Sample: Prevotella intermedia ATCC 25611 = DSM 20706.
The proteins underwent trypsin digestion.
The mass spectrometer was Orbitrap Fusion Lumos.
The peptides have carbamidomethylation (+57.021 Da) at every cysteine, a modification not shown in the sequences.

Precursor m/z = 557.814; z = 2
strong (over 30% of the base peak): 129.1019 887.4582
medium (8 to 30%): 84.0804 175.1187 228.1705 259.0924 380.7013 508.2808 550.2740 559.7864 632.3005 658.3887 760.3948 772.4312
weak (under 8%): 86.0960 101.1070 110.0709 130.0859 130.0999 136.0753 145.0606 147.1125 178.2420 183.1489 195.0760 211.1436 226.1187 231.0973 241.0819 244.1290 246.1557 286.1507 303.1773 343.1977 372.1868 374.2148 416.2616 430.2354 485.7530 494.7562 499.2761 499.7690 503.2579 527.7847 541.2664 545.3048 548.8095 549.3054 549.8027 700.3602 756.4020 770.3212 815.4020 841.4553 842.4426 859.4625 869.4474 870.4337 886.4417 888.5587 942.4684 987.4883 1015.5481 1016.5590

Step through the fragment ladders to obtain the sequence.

Neutral mass 1113.613 Da (precursor m/z 557.814, 2+).

y-ion series, C-terminus onward, starting at 19.018 (water plus a proton):
y1 175.1187: +156.1009 = R
y2 303.1773: +128.0586 = Q
y3 416.2616: +113.0843 = L/I
y4 545.3048: +129.0432 = E
y5 658.3887: +113.0839 = L/I
y6 772.4312: +114.0425 = N
y7 887.4582: +115.0270 = maybe D
y8 1015.5481: +128.0899 = K
How far from the last y ion to MH+? 99.07 = V

Starting from a proton (1.007), the b series reads from the N-terminus:
b2 228.1705: +227.1632 = possibly K + V
b3 343.1977: +115.0272 = maybe D

Result: VK(115.0272 Da)NLELQR, incomplete where a mass is shown. Read L as L or I.

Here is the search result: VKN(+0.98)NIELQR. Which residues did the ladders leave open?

Gap 115.0272 -> N(+0.98) (115.027)
Total: 1113.614 Da calculated, 1113.613 Da from the precursor.

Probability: 0.99
Assignments: 887.4582 is y7; 508.2808 is y8^2; 772.4312 is y6; 175.1187 is y1; 228.1705 is b2; 84.0804 is immonium K-NH3; 658.3887 is y5; 870.4337 is y7-NH3; 545.3048 is y4; 416.2616 is y3; 499.7690 is y8-NH3^2; 86.0960 is immonium L/I; 343.1977 is b3; 869.4474 is y7-H2O; 549.8027 is prec-NH3^2 M+1; 549.3054 is prec-NH3^2; 499.2761 is y8-H2O^2; 1016.5590 is y8 M+1; 1015.5481 is y8; 101.1070 is immonium K; 211.1436 is b2-NH3; 303.1773 is y2; 286.1507 is y2-NH3; 548.8095 is prec-H2O^2